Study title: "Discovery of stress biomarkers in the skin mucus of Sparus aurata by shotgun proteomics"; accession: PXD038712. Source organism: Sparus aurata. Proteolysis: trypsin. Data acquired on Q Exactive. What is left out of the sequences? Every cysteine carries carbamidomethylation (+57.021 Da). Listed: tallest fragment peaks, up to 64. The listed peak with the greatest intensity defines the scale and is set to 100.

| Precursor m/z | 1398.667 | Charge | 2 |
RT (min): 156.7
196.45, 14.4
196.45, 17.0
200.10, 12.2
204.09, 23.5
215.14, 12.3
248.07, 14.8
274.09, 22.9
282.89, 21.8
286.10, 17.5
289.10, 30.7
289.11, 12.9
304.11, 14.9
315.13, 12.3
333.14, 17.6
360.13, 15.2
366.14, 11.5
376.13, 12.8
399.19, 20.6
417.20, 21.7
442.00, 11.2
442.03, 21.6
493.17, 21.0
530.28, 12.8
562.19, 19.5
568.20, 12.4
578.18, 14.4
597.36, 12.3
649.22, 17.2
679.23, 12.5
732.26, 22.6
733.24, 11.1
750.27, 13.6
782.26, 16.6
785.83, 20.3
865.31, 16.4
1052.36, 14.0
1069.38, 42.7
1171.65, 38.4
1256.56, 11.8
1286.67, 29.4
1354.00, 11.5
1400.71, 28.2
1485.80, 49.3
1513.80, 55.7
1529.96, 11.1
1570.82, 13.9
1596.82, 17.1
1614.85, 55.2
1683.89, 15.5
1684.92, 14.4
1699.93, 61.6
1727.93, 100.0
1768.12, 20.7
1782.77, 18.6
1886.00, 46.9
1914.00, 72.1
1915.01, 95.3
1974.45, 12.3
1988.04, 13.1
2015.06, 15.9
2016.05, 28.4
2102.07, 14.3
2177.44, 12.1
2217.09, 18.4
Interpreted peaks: 200.10 [QA internal] | 215.14 [TL internal] | 248.07 [SC internal] | 286.10 [b3-H2O] | 289.10 [CQ internal] | 304.11 [b3] | 315.13 [y3-H2O] | 333.14 [y3] | 360.13 [CQA internal] | 376.13 [SCQ internal] | 399.19 [b4-H2O] | 417.20 [b4] | 493.17 [y4] | 530.28 [b5] | 562.19 [y5-H2O] | 782.26 [y7] | 865.31 [y8-H2O] | 1052.36 [y9-NH3] | 1069.38 [y9] | 1171.65 [b10] | 1286.67 [b11] | 1400.71 [b12] | 1485.80 [a13] | 1513.80 [b13] | 1596.82 [b14-H2O] | 1614.85 [b14] | 1699.93 [a15] | 1727.93 [b15] | 1886.00 [a16] | 1914.00 [b16] | 1915.01 [b16 isotope] | 2015.06 [b17] | 2016.05 [b17 isotope] | 2102.07 [b18] | 2217.09 [b19]
Candidates, best first: {"DSTLIMQLLRDNLTLWTSDSCQAD": "99%"}
Modified residues: only the fixed ones; Chemical formula: C117H190N32O43S2; Theoretical neutral mass: 2795.3106 Da; Intensity explained: 71%; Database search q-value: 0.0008; Protein match: 14-3-3 domain-containing protein (ywhaz, A0A671TNW1); Measured neutral mass: 2795.319 Da; Cleavage: one end was not made by the enzyme; Residues whose order the peaks leave open: D1-T3, M6-R10, Q22-D24